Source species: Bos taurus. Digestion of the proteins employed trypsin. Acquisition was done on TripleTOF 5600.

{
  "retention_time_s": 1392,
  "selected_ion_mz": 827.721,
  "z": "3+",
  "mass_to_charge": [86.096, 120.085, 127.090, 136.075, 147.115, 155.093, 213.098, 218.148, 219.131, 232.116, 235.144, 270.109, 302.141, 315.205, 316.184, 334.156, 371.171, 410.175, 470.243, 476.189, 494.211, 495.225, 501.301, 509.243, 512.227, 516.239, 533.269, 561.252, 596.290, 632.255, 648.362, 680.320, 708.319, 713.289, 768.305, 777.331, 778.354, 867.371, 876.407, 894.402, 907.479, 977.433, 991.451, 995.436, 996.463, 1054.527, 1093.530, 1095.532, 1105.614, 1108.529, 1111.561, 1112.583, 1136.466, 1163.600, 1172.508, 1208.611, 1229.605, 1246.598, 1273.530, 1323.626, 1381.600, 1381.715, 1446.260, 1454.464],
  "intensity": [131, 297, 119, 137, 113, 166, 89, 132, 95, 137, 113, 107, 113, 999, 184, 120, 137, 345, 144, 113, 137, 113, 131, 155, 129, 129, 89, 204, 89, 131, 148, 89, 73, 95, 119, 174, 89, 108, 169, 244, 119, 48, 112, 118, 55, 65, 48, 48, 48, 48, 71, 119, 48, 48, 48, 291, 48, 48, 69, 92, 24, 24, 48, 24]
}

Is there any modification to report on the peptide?
The answer is yes: oxidation on M3 and carbamidomethylation on C16.

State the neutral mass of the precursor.
2480.141 Da [(m/z − 1.00728) × 3].

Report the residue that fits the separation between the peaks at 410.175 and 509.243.
The step is 99.068; valine (V) has residue mass 99.068 and matches it.

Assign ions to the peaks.
y1 at 147.115, y2 at 218.148, y3 at 315.205, y5 at 501.301, y6 at 648.362, y8 at 907.479, y9 at 1054.527, y10 at 1111.561, y11 at 1208.611, y12 at 1323.626, b3 at 410.175, b4 at 509.243, b12 at 1273.530, y10-18 at 1093.530, y11-17^2 at 596.290, a2 at 235.144, int(DPG) at 270.109, int(PGFC(cam)V) at 561.252, int(PGFC(cam)VF) at 708.319, imm Y at 136.075

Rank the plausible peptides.
YVM(ox)VSGDGSFVDPGFC(cam)VFSVPAK, 99%